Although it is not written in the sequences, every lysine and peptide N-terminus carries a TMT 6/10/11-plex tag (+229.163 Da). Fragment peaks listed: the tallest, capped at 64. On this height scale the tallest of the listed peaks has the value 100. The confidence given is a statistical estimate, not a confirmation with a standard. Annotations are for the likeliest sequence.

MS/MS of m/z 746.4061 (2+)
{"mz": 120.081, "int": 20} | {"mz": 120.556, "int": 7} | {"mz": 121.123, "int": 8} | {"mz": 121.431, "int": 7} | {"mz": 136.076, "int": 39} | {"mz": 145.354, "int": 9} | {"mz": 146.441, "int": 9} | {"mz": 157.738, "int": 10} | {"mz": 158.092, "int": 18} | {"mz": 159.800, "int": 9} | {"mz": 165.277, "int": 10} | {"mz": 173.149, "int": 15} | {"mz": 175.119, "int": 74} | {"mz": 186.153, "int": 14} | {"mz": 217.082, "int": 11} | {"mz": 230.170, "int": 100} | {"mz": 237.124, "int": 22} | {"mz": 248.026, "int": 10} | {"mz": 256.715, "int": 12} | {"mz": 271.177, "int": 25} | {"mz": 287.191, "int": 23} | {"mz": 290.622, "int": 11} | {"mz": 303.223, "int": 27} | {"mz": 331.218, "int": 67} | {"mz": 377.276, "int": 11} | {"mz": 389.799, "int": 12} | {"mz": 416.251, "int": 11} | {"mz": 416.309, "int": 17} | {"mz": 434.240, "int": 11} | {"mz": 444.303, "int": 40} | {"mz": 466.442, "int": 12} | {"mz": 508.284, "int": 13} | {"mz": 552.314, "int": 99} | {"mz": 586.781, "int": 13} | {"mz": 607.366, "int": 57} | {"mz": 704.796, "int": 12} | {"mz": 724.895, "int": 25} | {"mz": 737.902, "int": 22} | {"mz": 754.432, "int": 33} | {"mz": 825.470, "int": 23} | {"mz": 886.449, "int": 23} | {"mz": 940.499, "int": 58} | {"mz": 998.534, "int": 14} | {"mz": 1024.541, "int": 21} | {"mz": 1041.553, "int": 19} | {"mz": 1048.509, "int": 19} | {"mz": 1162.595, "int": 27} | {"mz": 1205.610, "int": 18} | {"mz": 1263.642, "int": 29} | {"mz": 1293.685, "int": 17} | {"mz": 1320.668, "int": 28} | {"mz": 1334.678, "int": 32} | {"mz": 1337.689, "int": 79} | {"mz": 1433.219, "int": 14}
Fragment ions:
120.081 immonium F
136.076 immonium Y
158.092 y1-NH3
175.119 y1
217.082 internal-DT
230.170 intact tag
271.177 y2-NH3
303.223 a1
331.218 b1
416.309 a2
434.240 y3-NH3
444.303 b2
552.314 y4
607.366 b3
754.432 b4
825.470 b5
940.499 b6
1041.553 b7
1048.509 y8
Sequence: TLYFADTYLR
P(correct): 99%
Chemical formula: C68[13C]4H107N14[15N]O19
Monoisotopic mass: 1490.7972 Da
Share of listed intensity explained: 55%
Bond coverage: 8 of 9
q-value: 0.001
Neutral mass: 1490.798 Da

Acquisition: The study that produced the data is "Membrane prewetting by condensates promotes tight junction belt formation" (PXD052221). Sample origin: Canis lupus familiaris. Sample conditions: strain: MDCK-II. The proteins underwent trypsin digestion. Instrument | Orbitrap Fusion Lumos.